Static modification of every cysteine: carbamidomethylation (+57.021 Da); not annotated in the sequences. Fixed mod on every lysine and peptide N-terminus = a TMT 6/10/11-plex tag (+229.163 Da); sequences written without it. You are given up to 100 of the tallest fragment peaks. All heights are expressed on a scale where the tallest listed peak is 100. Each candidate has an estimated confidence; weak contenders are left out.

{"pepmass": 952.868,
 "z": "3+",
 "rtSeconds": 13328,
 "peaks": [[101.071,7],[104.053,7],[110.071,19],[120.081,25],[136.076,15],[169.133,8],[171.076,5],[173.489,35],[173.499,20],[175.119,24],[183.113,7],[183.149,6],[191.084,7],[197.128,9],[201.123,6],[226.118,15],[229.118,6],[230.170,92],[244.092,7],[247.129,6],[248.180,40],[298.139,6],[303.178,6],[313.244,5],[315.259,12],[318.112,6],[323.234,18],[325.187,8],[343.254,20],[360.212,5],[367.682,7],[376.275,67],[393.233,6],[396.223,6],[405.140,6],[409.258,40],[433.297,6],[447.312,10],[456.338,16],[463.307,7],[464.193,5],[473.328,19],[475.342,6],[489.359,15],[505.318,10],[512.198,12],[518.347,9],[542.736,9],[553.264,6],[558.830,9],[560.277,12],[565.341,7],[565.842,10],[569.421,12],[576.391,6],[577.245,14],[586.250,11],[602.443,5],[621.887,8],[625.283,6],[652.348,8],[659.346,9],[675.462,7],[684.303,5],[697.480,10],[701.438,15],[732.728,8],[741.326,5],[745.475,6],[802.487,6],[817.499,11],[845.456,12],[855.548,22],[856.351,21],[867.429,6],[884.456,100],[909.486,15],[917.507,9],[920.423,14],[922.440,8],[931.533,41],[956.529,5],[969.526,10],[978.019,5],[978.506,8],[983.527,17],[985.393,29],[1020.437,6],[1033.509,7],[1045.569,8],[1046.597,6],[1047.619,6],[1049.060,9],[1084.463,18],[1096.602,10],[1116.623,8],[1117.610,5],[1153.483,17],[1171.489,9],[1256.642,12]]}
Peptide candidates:
1) ILLQGTPVAQM[Oxidation]VEDAIDGDRLK (confidence 0.85)
2) another sequence or form (confidence 0.15)
Elemental formula: C119[13C]8H216N30[15N]2O39S
Theoretical neutral mass: 2855.5832 Da
Bond coverage: 10 of 21
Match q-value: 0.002
Neutral mass: 2855.582 Da
Order taken from the database: G5-T6, P7-D14, A15-D17, G18-D19
Interpreted peaks: 376.275: y(1); 489.359: y(2); 323.234: y(3)^2; 409.258: y(5)^2; 558.830: y(8)^2; 343.254: b(1); 456.338: b(2); 569.421: b(3); 697.480: b(4); 855.548: b(6); 315.259: a(1); 931.533: precursor-CH4SO^3; 101.071: Q immonium; 104.053: M immonium; 230.170: tag ion
Apparently also in the isolation window: YCMGDEVSMADLCLVPQVANAER, charge 3, m/z 953.11; its peaks: 175.119: y(1); 553.264: b(2); 560.277: y(5); 659.346: y(6); 684.303: b(3); 741.326: b(4); 856.351: b(5); 884.456: y(8); 983.527: y(9); 985.393: b(6); 1084.463: b(7); 1096.602: y(10); 1171.489: b(8); 1256.642: y(11)

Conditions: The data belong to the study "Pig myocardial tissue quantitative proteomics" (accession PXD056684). organism=Sus scrofa domesticus. The digest was prepared with trypsin. The instrument was Orbitrap Fusion, and the fragmentation method was HCD.